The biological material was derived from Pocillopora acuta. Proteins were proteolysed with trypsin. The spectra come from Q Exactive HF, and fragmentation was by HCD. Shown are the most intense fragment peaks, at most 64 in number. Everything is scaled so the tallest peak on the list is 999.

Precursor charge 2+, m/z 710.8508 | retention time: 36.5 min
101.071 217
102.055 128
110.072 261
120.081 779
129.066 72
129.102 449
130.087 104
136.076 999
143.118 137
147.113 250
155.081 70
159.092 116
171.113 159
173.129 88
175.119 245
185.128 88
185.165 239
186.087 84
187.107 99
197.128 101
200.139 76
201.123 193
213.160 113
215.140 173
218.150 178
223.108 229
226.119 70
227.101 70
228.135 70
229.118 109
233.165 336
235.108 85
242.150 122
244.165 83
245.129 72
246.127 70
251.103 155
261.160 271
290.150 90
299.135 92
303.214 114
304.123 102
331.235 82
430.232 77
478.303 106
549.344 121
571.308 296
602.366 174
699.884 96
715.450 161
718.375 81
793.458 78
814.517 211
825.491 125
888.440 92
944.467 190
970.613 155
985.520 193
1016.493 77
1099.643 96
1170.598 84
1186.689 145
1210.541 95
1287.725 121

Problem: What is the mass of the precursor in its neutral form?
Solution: It is 1419.687 Da, since (m/z − 1.00728) × 2 gives that value.

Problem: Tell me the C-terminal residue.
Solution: K, that is, lysine.

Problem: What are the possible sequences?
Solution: YSGQC(cam)LYAFIAK
ID confidence: very strong, 99%

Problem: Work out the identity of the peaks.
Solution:
147.113  y1 +K
218.150  y2 +A
331.235  y3 +I
478.303  y4 +F
549.344  y5 +A
825.491  y7 +LY
985.520  y8 +C(cam)
1170.598  y10 +GQ
251.103  b2 +YS
129.102  y1-H2O
130.087  y1-NH3
200.139  y2-H2O
201.123  y2-NH3
223.108  a2
101.071  Imm-Q
120.081  Imm-F
136.076  Imm-Y

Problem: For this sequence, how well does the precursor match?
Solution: The expected m/z is 710.8501, making the error +1.0 ppm.

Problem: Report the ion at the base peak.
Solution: The ion observed at m/z 136.076 is Imm-Y. It represents the immonium ion of tyrosine.

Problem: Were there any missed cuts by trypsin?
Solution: It has none.